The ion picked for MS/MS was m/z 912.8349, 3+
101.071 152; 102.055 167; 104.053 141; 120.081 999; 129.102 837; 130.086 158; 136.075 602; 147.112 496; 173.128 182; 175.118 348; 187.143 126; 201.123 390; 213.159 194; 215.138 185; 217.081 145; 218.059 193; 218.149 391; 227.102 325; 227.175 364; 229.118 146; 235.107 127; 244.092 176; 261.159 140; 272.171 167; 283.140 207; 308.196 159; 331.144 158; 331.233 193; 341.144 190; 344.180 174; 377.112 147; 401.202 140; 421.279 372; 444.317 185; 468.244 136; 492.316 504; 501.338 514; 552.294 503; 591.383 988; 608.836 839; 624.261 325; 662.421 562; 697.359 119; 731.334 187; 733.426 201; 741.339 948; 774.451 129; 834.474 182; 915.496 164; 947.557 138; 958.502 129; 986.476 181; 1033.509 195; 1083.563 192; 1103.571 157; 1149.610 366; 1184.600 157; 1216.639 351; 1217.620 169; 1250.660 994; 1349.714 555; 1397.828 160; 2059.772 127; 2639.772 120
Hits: {"VAPPLIAPN[+0.9840]ASQNLVTSDLTTMGLIAK": "30%", "VAPPLIAPNASQN[+0.9840]LVTSDLTTMGLIAK": "30%", "VAPPLIAPNASQ[+0.9840]NLVTSDLTTMGLIAK": "25%", "VAPPLIAPNASQNLVTSDLTTMGLIAK selected as M+1": "10%"}
Protein: Zinc finger protein 292 (ZNF292, O60281) | Observed mass: 2735.483 Da
Fragment assignments for the leading candidate: 101.071 (imm. Q) | 104.053 (imm. M) | 129.102 (y1-H2O) | 130.086 (y1-NH3) | 147.112 (y1) | 201.123 (y2-NH3) | 218.149 (y2) | 308.196 (int(PPL)) | 331.233 (y3) | 421.279 (int(PPLI)) | 444.317 (y4) | 492.316 (int(PPLIA)) | 501.338 (y5) | 591.383 (b6) | 662.421 (b7) | 733.426 (y7) | 834.474 (y8) | 947.557 (y9) | 1149.610 (y11) | 1250.660 (y12)

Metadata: The sample comes from Homo sapiens. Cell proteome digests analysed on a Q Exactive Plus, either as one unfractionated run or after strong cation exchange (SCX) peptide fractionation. Sample details: method: strong cation exchange fractionation; extract: strong cation exchange peptide fraction; fraction: SCX fraction 5. Digestion was done with trypsin. Peptide fragmentation: HCD.